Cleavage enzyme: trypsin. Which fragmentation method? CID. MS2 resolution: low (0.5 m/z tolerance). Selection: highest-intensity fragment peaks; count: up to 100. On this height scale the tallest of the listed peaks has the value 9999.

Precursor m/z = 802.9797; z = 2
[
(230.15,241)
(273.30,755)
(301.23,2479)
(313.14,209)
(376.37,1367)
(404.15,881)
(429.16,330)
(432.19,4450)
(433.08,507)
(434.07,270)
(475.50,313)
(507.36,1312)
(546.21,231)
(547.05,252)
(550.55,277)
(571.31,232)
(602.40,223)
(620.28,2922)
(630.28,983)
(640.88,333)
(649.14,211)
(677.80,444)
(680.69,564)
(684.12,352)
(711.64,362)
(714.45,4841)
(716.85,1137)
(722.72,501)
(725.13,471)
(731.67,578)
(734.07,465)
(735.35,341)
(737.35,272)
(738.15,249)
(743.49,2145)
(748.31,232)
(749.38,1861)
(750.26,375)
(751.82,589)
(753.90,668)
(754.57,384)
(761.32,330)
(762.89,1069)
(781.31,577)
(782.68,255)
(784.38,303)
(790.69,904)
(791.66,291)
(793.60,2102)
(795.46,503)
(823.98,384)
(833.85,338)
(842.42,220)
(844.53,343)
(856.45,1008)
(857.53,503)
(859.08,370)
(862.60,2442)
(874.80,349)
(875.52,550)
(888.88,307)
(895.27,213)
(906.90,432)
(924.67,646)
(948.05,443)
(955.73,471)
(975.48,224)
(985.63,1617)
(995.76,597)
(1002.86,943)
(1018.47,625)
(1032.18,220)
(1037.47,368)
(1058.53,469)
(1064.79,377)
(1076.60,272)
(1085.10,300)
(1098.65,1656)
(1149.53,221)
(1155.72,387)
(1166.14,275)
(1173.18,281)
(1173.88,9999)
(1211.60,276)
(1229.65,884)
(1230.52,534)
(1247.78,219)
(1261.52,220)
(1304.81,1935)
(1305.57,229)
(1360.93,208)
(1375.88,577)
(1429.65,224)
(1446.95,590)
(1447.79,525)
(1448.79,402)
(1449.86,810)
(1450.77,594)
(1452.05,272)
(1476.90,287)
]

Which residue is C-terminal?
Lysine (K)

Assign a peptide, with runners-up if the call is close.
{"(+229.16)-AMPTLIELMK(+229.16)": "99%"}

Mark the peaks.
y(8) 1173.88; b(2) 432.19; y(3) 620.28; b(1) 301.23; y(5) 862.60; b(5) 743.49; y(9) 1304.81; y(4) 749.38; b(8) 1098.65; b(7) 985.63; y(1) 376.37; y(2) 507.36; b(6) 856.45; b(4) 630.28; b(9) 1229.65; a(2) 404.15; a(1) 273.30; b(9) isotope 1230.52; b(2) isotope 433.08; b(6) isotope 857.53; y(8)-H2O 1155.72; y(4) isotope 750.26; y(5)-H2O 844.53; b(9)-H2O 1211.60; y(7) 1076.60; y(6) 975.48

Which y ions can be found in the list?
y1, y2, y3, y4, y5, y6, y7, y8 and y9.

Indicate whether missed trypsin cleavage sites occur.
None present.

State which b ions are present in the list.
b1, b2, b4, b5, b6, b7, b8 and b9.